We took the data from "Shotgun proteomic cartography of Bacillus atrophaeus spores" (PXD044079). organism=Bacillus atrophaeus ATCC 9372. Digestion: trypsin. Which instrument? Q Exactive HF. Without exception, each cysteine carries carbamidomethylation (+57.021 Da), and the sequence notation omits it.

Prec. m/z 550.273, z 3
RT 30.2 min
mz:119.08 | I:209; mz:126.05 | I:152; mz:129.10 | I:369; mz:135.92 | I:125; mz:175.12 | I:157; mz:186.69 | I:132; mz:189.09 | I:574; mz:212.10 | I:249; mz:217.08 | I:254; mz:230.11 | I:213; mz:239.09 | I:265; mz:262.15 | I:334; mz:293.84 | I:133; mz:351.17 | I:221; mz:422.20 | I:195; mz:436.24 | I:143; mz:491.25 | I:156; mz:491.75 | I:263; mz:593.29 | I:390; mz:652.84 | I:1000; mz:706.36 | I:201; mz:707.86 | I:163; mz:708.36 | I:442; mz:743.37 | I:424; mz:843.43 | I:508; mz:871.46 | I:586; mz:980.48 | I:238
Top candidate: SEQPNIHHLTTESR
Estimated confidence: secure
Mods: none; Formula: C68H109N23O25; Theoretical neutral mass: 1647.7965 Da; Intensity explained: 53%; Organism: Bacillus atrophaeus; Residues the ladder does not order: S1-E2, P4-I6, H8-L9, T10-E12
Peak identities:
- y1, 175.12
- a2, 189.09
- internal-PN, 212.10
- b2, 217.08
- y2, 262.15
- y5, 593.29
- y11^2, 652.84
- y12-H2O^2, 707.86
- y12-NH3^2, 708.36
- y7, 843.43
- y8, 980.48